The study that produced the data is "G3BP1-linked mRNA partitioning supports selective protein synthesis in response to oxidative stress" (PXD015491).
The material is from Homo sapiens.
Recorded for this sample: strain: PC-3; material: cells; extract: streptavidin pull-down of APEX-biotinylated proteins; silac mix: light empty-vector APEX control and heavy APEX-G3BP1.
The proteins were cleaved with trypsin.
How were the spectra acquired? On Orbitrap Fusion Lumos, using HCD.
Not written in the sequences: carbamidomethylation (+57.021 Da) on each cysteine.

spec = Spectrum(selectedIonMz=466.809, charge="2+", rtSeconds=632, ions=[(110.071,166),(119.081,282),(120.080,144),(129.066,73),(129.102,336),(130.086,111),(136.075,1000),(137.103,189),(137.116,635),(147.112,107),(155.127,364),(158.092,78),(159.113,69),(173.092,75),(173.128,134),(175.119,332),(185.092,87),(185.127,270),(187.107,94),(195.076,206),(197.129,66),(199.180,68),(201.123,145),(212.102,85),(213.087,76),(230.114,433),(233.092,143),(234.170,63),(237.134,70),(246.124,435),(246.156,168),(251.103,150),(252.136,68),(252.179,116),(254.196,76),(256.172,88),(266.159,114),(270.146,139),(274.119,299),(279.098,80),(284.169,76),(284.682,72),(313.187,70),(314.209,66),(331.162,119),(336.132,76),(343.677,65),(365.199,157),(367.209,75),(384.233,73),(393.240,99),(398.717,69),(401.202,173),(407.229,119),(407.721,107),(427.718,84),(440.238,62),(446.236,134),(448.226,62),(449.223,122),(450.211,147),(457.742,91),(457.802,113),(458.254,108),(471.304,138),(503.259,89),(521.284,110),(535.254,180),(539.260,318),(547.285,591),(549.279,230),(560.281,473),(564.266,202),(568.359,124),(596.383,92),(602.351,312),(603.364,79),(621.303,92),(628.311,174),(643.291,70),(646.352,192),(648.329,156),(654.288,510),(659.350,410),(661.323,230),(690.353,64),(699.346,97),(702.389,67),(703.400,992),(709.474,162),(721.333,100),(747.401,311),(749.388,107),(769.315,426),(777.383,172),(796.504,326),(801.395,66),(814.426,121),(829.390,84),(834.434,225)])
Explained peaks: 155.127 (y1), 256.172 (y2), 384.233 (y3), 596.383 (y5), 709.474 (y6), 796.504 (y7), 137.116 (y1-H2O), 367.209 (y3-NH3), 457.802 (precursor-H2O(2+))
Assignment: K[Label:13C(6)15N(2)]SLLVQTK[Label:13C(6)15N(2)]
Conf.: moderate
Measured neutral mass: 931.603 Da